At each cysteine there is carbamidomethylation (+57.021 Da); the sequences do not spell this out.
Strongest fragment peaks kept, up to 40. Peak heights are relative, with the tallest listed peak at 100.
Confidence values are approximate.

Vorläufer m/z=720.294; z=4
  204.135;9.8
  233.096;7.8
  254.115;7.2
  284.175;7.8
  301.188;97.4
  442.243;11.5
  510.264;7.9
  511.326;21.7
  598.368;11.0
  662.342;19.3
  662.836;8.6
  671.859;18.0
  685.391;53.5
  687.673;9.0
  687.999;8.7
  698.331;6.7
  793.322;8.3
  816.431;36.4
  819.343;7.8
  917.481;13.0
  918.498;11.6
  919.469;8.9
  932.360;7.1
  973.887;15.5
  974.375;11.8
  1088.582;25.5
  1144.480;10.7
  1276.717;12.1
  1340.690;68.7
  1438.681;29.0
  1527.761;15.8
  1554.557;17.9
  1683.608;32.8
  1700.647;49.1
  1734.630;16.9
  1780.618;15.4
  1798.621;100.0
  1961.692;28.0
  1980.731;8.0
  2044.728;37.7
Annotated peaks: 1798.621 b15 | 301.188 y3 | 685.391 y7 | 1700.647 b15-H3PO4 | 2044.728 b17-H2O | 816.431 y8 | 1683.608 b14 | 1961.692 b16 | 511.326 y5 | 1554.557 b13 | 1734.630 b15-CH4SO | 1780.618 b15-H2O | 917.481 y9 | 442.243 b4 | 1144.480 b10 | 204.135 y2 | 793.322 b14-H3PO4^2 | 233.096 TM internal | 932.360 b16-H3PO4^2
Ranking:
- GRLDSSEM(ox)DHS(ph)ENEDYTMSSPLPGK (weak)
- GRLDS(ph)SEM(ox)DHSENEDYTMSSPLPGK (very weak)
- GRLDSS(ph)EM(ox)DHSENEDYTMSSPLPGK (very weak)

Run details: The sample was prepared from Homo sapiens. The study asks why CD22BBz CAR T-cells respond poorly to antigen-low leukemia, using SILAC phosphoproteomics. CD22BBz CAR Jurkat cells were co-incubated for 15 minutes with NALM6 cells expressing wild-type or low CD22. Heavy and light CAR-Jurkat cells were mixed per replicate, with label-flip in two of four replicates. Proteolysis was carried out with trypsin. Instrument: Q Exactive HF-X. Fragments with a clear isotope pattern were recalculated as singly charged ions.